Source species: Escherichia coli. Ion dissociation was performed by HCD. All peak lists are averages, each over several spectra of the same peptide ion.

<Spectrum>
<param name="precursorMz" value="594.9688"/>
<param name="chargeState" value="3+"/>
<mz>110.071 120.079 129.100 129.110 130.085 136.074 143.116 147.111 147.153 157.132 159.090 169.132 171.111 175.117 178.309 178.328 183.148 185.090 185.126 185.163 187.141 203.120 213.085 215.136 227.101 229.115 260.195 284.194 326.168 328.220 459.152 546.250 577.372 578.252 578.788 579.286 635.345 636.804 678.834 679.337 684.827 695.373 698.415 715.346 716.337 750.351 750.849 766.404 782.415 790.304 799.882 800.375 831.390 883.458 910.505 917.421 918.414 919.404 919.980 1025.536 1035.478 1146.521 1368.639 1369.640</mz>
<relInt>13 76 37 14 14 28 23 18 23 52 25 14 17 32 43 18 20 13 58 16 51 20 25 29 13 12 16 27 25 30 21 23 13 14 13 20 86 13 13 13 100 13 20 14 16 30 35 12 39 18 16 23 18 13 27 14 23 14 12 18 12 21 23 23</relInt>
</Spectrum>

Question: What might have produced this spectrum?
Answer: {"LAVMPDMDKFPYTVR": "almost certain"}

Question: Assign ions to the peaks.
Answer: immonium F (120.079), immonium R (129.110), immonium Y (136.074), a2 (157.132), y1 (175.117), b2 (185.126), b3 (284.194), PDMD internal (459.152), y9 2+ (578.788), y5 (635.345), y11 2+ (684.827), y12 2+ (750.351), y12 2+ M+1 (750.849), y6 (782.415), y13 2+ (799.882), y13 2+ M+1 (800.375), y7 (910.505), y8 (1025.536), y11 (1368.639), y11 M+1 (1369.640)